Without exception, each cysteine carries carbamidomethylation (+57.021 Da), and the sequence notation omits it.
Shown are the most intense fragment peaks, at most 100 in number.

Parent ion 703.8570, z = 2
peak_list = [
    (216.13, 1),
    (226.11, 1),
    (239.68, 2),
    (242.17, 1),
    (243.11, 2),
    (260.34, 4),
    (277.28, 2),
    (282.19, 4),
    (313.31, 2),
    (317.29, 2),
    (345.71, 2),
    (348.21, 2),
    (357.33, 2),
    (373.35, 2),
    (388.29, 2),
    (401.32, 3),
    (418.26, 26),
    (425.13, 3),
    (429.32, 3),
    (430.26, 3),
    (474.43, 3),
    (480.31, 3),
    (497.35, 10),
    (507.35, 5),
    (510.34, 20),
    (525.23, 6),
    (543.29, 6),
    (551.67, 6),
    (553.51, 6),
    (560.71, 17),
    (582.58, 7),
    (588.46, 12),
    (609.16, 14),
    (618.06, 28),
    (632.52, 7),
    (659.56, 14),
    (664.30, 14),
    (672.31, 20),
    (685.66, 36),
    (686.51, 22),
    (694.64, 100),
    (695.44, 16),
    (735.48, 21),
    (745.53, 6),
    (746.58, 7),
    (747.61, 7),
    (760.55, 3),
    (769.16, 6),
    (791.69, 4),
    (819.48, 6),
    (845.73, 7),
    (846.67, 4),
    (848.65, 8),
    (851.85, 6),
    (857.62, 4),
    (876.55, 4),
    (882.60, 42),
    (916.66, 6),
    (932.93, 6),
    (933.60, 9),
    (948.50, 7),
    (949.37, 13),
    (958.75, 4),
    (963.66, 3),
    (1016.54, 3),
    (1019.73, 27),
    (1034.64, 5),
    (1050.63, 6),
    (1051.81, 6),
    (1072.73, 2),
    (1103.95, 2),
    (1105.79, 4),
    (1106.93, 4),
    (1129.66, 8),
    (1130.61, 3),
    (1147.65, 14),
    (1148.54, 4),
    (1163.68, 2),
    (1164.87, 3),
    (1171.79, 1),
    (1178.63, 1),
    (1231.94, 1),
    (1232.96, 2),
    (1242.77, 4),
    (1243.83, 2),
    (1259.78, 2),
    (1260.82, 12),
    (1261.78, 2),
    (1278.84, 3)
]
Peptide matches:
  GDNTHFFNTILK (firm, 99%)
PTMs: none | Elemental formula: C64H95N17O19 | Precursor neutral mass: 1405.699 Da | Residues the ladder does not order: G1-D2
Matched peaks: y2 = 260.34 | y3 = 373.35 | b4 = 388.29 | y4 = 474.43 | a5 = 497.35 | b5-H2O = 507.35 | y8²⁺ = 510.34 | b5 = 525.23 | y9²⁺ = 560.71 | y5 = 588.46 | y10-H2O²⁺ = 609.16 | y10²⁺ = 618.06 | b6 = 672.31 | p-H2O²⁺ = 694.64 | y6 = 735.48 | b7 = 819.48 | y7 = 882.60 | b8 = 933.60 | b9-H2O = 1016.54 | y8 = 1019.73 | b9 = 1034.64 | b10-H2O = 1129.66 | b10 = 1147.65 | b10 M+1 = 1148.54 | b11-H2O = 1242.77 | b11-H2O M+1 = 1243.83 | b11 = 1260.82 | b11 M+1 = 1261.78

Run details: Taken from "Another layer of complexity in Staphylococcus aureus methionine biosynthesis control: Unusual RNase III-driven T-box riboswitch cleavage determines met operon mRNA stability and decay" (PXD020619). The sample analysed here came from Staphylococcus aureus subsp. aureus str. Newman. Sample conditions: strain: Newman; material: cells; medium: chemically defined medium without methionine; treatment: methionine addition after methionine deprivation; dose: 10 mM methionine. Cleavage enzyme: trypsin. Expect fragment mass errors of up to 0.5 m/z.